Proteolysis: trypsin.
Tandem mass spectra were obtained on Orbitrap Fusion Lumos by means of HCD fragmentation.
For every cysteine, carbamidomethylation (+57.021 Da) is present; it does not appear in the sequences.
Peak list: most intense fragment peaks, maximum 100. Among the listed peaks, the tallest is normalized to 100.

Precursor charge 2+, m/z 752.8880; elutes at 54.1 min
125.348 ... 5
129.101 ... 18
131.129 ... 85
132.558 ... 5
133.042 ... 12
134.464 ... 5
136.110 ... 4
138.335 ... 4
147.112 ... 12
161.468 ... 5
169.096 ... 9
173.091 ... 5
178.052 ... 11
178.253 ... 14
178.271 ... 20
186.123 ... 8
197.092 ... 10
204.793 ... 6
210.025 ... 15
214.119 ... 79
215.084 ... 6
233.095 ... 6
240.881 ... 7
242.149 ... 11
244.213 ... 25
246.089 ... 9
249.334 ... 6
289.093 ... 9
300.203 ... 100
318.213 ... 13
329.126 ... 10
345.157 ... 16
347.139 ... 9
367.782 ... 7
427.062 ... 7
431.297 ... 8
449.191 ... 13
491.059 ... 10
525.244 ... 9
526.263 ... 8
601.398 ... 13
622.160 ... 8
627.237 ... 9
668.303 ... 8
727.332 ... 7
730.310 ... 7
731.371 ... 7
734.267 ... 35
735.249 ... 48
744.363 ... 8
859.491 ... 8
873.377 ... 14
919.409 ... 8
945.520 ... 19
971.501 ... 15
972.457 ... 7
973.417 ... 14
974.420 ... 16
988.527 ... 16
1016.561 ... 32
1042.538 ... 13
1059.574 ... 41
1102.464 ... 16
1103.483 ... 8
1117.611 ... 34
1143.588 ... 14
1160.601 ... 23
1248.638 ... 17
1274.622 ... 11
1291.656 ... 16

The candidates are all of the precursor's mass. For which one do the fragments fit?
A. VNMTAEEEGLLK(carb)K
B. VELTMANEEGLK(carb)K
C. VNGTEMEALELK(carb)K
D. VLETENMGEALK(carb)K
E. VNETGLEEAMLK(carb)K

Answer A: VNMTAEEEGLLK(carb)K. Compare the matched b and y ions: 11 for A, 3 for B, 5 for C, 3 for D and 5 for E.

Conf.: 0.90
Annotation: 147.112 y1, 318.213 y2, 431.297 y3, 601.398 y5, 859.491 y7, 988.527 y8, 1059.574 y9, 1160.601 y10, 1291.656 y11, 214.119 b2, 345.157 b3, 129.101 y1-18, 300.203 y2-18, 971.501 y8-17, 1042.538 y9-17, 1143.588 y10-17, 1274.622 y11-17, 197.092 b2-17, 186.123 a2, 744.363 parent-17^2, 329.126 int. NMT-18, 347.139 int. NMT